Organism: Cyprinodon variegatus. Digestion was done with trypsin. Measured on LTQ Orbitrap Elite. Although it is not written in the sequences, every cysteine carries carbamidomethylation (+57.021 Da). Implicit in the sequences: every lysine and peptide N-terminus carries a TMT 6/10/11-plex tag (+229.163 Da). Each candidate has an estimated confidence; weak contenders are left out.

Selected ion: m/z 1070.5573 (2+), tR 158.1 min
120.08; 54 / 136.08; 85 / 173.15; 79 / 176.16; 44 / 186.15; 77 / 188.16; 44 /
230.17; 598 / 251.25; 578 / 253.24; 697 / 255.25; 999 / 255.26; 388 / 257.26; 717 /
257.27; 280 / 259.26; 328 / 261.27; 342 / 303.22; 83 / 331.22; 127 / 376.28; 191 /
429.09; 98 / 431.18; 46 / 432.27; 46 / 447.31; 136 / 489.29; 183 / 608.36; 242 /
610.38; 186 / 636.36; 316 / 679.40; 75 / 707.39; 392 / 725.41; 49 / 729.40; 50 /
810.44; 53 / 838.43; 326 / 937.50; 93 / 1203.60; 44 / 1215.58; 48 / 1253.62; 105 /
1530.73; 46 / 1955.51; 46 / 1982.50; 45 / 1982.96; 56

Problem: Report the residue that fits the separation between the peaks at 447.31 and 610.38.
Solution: The spacing of 163.07 matches tyrosine (Y), whose residue mass is 163.06.

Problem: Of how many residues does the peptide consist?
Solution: Residues: 15.

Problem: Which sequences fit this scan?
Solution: TTGFAMVYDSLDYAK (0.99)

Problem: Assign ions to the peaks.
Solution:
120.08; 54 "Imm-F" / 136.08; 85 "Imm-Y" / 173.15; 79 "?" / 176.16; 44 "?" / 186.15; 77 "?" / 188.16; 44 "?" /
230.17; 598 "tag ion" / 251.25; 578 "?" / 253.24; 697 "?" / 255.25; 999 "?" / 255.26; 388 "?" / 257.26; 717 "?" /
257.27; 280 "?" / 259.26; 328 "?" / 261.27; 342 "?" / 303.22; 83 "a1" / 331.22; 127 "b1" / 376.28; 191 "y1" /
429.09; 98 "?" / 431.18; 46 "internal-DSLD" / 432.27; 46 "b2" / 447.31; 136 "y2" / 489.29; 183 "b3" / 608.36; 242 "a4" /
610.38; 186 "y3" / 636.36; 316 "b4" / 679.40; 75 "a5" / 707.39; 392 "b5" / 725.41; 49 "y4" / 729.40; 50 "?" /
810.44; 53 "a6" / 838.43; 326 "b6" / 937.50; 93 "b7" / 1203.60; 44 "y8" / 1215.58; 48 "b9" / 1253.62; 105 "?" /
1530.73; 46 "b12" / 1955.51; 46 "?" / 1982.50; 45 "?" / 1982.96; 56 "?"

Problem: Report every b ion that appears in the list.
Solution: b1, b2, b3, b4, b5, b6, b7, b9 and b12.

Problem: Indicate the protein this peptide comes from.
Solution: 40S ribosomal protein S24 (A0A3Q2D381), residues 69 to 83; number of other genes with the same peptide: 2.